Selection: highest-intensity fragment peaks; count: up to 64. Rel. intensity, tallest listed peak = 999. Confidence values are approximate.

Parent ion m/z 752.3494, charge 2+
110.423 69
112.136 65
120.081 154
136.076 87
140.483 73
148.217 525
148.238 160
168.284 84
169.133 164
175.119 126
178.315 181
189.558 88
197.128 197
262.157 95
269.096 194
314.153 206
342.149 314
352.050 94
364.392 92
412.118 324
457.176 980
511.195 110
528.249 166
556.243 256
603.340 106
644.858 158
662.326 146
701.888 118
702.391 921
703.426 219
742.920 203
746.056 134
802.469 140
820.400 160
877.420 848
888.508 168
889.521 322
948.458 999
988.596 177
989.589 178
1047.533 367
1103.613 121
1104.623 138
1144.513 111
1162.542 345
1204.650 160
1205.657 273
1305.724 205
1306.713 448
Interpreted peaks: 175.12 y(1) +R | 662.33 y(6) | 820.40 y(8) +GT | 877.42 y(9) +G | 948.46 y(10) +A | 1047.53 y(11) +V | 1162.54 y(12) +D | 342.15 b(2) +C(+125.05)L | 457.18 b(3) +D | 556.24 b(4) +V | 314.15 a(2) | 528.25 a(4)
First choice: C(+125.05)LDVAGGTGDIAMR (99%)
Modified residues: N-ethylmaleimide on C1 | Formula: C61H102N18O22S2 | Monoisotopic mass: 1502.6857 Da | Precursor error: -1.0 ppm | Matched intensity: 41% | Bonds covered: 7 of 13 | Measured neutral mass: 1502.684 Da | Order taken from the database: C1-L2, G7-T8, G9-M13

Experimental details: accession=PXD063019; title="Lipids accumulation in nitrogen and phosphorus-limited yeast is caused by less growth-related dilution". Organisms in this study: Yarrowia lipolytica and Rhodotorula toruloides. Experimental condition: strain: IFO0880; material: cells; method: label-free data-dependent acquisition, Orbitrap Fusion Lumos. The digesting enzyme was trypsin. The fragmentation method was HCD.